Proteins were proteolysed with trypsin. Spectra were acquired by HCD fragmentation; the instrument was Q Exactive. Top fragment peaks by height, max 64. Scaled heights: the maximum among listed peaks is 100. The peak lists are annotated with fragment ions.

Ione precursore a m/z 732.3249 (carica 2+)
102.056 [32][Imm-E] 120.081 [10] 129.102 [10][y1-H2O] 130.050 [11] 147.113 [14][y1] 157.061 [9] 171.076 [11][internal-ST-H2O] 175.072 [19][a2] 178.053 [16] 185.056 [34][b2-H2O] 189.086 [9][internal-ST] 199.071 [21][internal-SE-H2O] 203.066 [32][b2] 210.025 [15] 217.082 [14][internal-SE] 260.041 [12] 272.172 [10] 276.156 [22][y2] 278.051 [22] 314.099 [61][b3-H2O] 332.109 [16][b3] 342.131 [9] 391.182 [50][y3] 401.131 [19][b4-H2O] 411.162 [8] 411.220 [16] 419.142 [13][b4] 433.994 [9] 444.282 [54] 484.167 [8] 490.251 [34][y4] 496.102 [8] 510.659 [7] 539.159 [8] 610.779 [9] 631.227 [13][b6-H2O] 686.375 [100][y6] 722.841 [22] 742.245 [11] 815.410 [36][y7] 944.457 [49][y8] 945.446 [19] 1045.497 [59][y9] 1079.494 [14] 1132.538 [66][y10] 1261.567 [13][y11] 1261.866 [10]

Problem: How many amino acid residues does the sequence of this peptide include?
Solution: The peptide has 13 residues.

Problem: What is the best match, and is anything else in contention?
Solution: DSESTEEPVVDEK 0.99

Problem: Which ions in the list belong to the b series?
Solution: b2, b3 and b4.

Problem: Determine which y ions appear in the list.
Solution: y1, y2, y3, y4, y6, y7, y8, y9, y10 and y11.

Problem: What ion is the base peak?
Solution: Assignment for m/z 686.375: y6, i.e. the last 6 residues (PVVDEK), charge 1+.

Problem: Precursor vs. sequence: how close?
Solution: The theoretical m/z is 732.3228, which gives an error of +2.8 ppm.